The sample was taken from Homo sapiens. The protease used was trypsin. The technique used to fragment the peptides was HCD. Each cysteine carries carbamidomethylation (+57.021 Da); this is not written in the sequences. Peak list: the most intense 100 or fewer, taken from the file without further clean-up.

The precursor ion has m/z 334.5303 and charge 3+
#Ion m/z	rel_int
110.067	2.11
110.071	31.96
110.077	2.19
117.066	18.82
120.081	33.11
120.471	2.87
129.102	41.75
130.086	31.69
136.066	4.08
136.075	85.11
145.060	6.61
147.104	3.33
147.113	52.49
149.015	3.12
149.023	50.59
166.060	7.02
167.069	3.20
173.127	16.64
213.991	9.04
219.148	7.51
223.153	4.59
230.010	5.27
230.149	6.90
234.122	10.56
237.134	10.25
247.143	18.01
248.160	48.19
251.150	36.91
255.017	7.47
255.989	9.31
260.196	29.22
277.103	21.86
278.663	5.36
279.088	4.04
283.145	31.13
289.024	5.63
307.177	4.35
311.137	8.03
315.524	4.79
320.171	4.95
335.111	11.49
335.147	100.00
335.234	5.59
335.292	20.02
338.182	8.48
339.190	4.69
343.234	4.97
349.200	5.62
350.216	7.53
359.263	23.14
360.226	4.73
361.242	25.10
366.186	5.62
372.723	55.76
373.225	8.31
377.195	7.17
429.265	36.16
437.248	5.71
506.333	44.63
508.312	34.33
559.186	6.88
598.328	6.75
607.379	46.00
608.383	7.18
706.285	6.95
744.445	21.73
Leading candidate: GSLHVFLTK
Match probability: 99%
PTMs: none | Calculated mass: 1000.5706 Da | Precursor mass error: -1.5 ppm | Cleavages seen: 8 of 8 | From protein: WD repeat-containing protein 19 (WDR19, Q8NEZ3) | Observed mass: 1000.569 Da | Stretches of unproven order: none
Ion assignments: 110.071 immonium H, 117.066 a2, 120.081 immonium F, 129.102 y1-H2O, 130.086 y1-NH3, 145.060 b2, 147.113 y1, 219.148 internal VF-CO, 223.153 internal LH-CO, 230.149 a3, 237.134 internal HV, 247.143 internal VF, 248.160 y2, 251.150 internal LH, 315.524 y8 3+, 320.171 internal SLH-H2O, 338.182 internal SLH, 343.234 y3-H2O, 350.216 internal LHV, 360.226 internal VFL, 361.242 y3, 372.723 y6 2+, 373.225 y6 2+ M+1, 377.195 b4-H2O, 429.265 y7 2+, 437.248 internal SLHV, 508.312 y4, 607.379 y5, 608.383 y5 M+1, 744.445 y6